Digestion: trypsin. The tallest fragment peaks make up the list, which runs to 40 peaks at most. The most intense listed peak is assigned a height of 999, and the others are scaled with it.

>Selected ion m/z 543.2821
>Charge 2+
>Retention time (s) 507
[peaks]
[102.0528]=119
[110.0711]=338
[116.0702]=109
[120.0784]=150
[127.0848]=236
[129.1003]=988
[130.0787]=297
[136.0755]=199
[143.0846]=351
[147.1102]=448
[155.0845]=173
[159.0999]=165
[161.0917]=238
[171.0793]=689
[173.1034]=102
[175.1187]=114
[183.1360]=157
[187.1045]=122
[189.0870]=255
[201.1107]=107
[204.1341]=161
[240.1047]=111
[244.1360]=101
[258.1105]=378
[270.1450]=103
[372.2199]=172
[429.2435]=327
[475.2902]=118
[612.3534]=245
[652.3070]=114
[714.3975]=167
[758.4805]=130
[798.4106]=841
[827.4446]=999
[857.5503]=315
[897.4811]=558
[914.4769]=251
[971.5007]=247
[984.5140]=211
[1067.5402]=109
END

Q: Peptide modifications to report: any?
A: The answer is no.

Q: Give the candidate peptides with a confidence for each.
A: {"TSVGEHAGTVK": "almost certain, 99%"}

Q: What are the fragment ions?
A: 110.07 immonium H, 147.11 y1+, 161.09 a2+, 171.08 b2-H2O+, 189.09 b2+, 270.15 b3-H2O+, 475.29 y5+, 612.35 y6+, 798.41 y8+, 897.48 y9+, 984.51 y10+

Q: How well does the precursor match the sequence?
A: The mass error is -1.5 ppm, as the calculated m/z is 543.2829.